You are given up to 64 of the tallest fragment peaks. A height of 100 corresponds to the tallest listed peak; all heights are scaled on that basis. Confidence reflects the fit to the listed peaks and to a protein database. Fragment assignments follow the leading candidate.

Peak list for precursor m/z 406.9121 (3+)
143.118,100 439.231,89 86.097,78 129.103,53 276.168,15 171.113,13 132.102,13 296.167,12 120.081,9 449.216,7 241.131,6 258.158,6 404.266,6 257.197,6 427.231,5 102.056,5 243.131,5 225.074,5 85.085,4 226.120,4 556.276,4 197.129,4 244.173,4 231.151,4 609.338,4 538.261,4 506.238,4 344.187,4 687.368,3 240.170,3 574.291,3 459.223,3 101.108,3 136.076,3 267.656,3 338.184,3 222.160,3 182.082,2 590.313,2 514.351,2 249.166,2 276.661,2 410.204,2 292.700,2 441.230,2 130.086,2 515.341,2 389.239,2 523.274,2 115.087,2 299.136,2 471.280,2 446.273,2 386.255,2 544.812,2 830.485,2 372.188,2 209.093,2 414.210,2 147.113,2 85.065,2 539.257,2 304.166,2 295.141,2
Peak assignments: {"y(1) +L": 132.102, "y(3) +KE": 389.239, "y(5) +SN": 590.313, "y(6) +P": 687.368, "y(6) 2+": 344.187, "b(2) +KK": 257.197, "b(2) 2+": 129.103, "b(7)": 830.485, "y(2)-H2O": 243.131, "b(2)-NH3": 240.170, "b(4)-H2O": 514.351, "b(8)-NH3 2+": 471.280, "a(1)": 101.108, "int PSN": 299.136, "int NKE": 372.188, "int KKF": 404.266, "int PSNK": 427.231, "int SNKE": 459.223, "int PSNKE": 556.276, "imm(L/I)": 86.097, "imm(E)": 102.056, "imm(F)": 120.081}
Top hit: KKKFPSNKEL
Confidence: 98%
PTMs: none
Formula: C56H95N15O15
Calculated mass: 1217.7132 Da
Explained intensity: 39%
Cleavages seen: 5 of 9
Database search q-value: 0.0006
Source protein: Putative Outer membrane protein, OmpA/MotB family (NITMOv2_0198, A0A0K2G6R5)
Protein positions: 354-363
Protein's organism: Nitrospira moscoviensis
Neutral mass: 1217.714 Da
Order taken from the database: K3-F4, S6-N7, K8-E9

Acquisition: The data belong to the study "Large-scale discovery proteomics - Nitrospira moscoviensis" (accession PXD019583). The sample was prepared from Nitrospira moscoviensis. The sample: strain: M-1; genome: NZ_CP011801.1; material: cells; medium: NOB mineral salts medium with nitrite; setting: membrane bioreactor, steady state; extract: membrane protein fraction (DDM solubilised). The sample was digested using chymotrypsin. The instrument in this experiment was Q Exactive.